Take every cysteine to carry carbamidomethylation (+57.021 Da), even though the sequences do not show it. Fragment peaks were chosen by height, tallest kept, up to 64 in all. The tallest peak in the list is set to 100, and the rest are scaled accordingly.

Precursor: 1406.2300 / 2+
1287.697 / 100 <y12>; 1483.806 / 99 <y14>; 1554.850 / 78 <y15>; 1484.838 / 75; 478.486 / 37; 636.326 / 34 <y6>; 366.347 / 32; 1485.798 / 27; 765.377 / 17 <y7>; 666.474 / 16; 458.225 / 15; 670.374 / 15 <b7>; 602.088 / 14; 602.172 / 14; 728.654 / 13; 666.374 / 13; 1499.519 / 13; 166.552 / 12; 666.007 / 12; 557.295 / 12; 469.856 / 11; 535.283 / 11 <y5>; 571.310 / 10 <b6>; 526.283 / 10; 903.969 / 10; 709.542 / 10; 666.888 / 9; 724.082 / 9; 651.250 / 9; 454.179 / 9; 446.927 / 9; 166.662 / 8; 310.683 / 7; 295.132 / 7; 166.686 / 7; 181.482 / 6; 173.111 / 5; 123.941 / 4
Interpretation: LSDALAVEDDQVAPVPLNVVETSSSVR isolated at M+1
Match confidence: 0.90
Lower-ranked matches: none in contention
Chemical formula: C120H200N32O45; Theoretical neutral mass: 2809.4345 Da; Explained intensity: 46%; Bond coverage: 8 of 26; Protein match: Kinectin (KTN1, Q86UP2)

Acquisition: This one is from Homo sapiens. The sample: run type: fraction series; strain: HEK293; material: cells; dose: 25 µg peptide; fraction: 01. The enzyme used for digestion was trypsin. Spectra were acquired by HCD fragmentation.